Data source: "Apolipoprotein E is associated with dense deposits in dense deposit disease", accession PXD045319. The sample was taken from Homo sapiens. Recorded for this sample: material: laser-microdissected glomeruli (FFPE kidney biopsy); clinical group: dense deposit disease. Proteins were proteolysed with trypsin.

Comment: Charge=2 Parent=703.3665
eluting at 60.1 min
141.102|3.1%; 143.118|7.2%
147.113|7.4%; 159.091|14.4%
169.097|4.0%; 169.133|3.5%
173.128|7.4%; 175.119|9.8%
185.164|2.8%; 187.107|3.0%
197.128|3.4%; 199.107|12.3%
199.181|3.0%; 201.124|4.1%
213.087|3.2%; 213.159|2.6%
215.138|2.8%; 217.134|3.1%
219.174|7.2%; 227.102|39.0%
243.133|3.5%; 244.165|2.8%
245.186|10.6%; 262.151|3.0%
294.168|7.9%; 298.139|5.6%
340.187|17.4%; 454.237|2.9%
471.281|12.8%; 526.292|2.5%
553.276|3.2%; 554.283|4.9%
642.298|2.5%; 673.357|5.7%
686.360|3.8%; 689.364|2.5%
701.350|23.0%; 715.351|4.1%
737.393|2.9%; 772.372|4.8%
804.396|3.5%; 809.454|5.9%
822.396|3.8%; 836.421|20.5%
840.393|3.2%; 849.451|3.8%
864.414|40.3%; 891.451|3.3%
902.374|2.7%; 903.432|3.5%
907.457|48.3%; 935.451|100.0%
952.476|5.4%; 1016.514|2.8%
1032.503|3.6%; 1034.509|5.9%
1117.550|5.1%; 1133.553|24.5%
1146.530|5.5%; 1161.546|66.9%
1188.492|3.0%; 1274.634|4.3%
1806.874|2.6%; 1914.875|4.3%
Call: RHPYFYAPELL
Probability correct: 99%
Mods: none; Elemental formula: C69H96N16O16; Cleavages seen: 8 of 10; Observed mass: 1404.718 Da; Peptide ends: one end was not made by the enzyme; Residues the ladder does not order: R1-H2, P3-Y4
Assigned peaks: int(AP-28) 141.10; int(AP) 169.10; int(PE-28) 199.11; int(EL-28) 215.14; int(PE) 227.10; int(EL) 243.13; y2 245.19; b2 294.17; int(APE) 298.14; int(PEL) 340.19; y4 471.28; a4 526.29; b4 554.28; a5 673.36; b5 701.35; a6 836.42; b6 864.41; a7 907.46; b7 935.45; b8 1032.50; a9 1133.55; b9 1161.55; b10 1274.63